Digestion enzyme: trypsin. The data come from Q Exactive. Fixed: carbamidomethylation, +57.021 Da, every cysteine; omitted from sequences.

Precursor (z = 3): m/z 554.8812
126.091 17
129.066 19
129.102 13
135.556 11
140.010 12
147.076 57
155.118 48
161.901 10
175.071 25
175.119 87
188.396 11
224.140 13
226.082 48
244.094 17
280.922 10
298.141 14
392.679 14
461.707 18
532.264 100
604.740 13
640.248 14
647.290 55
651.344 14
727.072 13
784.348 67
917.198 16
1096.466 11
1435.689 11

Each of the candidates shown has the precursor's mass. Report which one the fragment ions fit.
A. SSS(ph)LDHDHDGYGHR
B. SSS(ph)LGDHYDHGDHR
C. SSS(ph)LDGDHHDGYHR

SSS(ph)LDGDHHDGYHR, candidate C.

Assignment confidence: 85%
Could also be: SS(ph)SLDGDHHDGYHR 5%; S(ph)SSLDGDHHDGYHR 5%
Peak annotations for the first candidate: {"a2+": 147.076, "b2+": 175.071, "y1+": 175.119, "b3-H3PO4+": 244.094, "y6++": 392.679, "y4+": 532.264, "y10++": 604.740, "y5+": 647.290, "y6+": 784.348}